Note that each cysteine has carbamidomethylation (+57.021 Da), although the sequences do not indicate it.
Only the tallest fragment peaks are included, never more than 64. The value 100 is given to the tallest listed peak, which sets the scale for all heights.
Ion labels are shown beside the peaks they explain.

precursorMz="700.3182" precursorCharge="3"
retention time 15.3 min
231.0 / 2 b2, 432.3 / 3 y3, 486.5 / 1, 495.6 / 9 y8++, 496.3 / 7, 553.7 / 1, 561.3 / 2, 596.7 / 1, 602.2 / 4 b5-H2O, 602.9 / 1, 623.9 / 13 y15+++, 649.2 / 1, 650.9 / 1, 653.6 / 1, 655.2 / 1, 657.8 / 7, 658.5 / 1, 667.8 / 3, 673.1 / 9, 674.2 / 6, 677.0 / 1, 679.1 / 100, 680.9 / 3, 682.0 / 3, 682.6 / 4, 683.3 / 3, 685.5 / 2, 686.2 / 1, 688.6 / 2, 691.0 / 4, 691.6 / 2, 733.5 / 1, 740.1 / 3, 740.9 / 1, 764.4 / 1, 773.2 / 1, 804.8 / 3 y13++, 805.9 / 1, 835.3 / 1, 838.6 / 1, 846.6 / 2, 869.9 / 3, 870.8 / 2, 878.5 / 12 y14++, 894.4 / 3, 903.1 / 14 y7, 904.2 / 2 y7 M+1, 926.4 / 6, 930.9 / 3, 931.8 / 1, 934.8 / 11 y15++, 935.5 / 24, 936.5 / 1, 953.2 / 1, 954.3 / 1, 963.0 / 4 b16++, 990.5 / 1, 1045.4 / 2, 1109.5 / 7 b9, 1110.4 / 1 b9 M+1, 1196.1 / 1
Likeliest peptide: TELM(+15.99)ERAM(+15.99)DSNDLEKER (99%)
Calculated monoisotopic mass: 2097.9307 Da
Mass error: +1.0 ppm
Share of listed intensity explained: 27%
Backbone bonds with an ion: 7 of 16
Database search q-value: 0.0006
Protein's organism: Trichococcus patagoniensis
Neutral mass: 2097.933 Da
Stretches of unproven order: T1-E2, E5-D9, N11-E14, K15-E16

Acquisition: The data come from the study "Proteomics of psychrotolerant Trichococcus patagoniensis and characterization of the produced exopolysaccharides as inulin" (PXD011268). Biological source: Trichococcus patagoniensis. Sample details: strain: DSM 18806T; material: cells; treatment: growth at 30 °C; extract: French press lysate, in-gel tryptic digest; fraction: gel slice a. The digestion used trypsin. MS instrument: LTQ Orbitrap | fragmentation: CID. MS2 resolution: low (0.5 m/z tolerance).